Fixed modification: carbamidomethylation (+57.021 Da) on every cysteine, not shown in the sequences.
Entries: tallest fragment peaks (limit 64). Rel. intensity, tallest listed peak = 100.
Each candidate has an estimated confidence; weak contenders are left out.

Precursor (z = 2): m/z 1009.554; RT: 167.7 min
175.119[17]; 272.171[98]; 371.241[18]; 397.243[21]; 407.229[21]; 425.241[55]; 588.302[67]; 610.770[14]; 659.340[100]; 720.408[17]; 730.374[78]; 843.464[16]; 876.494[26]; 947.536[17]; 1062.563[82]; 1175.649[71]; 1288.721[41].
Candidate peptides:
1. [Gln->pyro-Glu]-QLSLYAALIDAGVTTFVPR [confident, 99%]
Modified residues: cyclisation to pyroglutamate on the N-terminus
Elemental formula: C94H148N22O27
Calculated monoisotopic mass: 2017.0884 Da
Explained intensity: 98%
Backbone bonds with an ion: 12 of 18
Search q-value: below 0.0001
From protein: Glutamate--tRNA ligase (gltX, A0A4Y4B246)
Protein positions: 234-252
Peaks accounted for:
175.119	y1
272.171	y2
371.241	y3
397.243	a4
407.229	b4-H2O
425.241	b4
588.302	b5
659.340	b6
720.408	y6
730.374	b7
843.464	b8
876.494	y8
947.536	y9
1062.563	y10
1175.649	y11
1288.721	y12

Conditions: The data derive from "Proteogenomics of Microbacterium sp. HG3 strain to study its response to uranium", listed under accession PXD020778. Taxon: Microbacterium sp. Experimental condition: strain: HG3. The digest was prepared with trypsin. The peptides were measured on Q Exactive HF.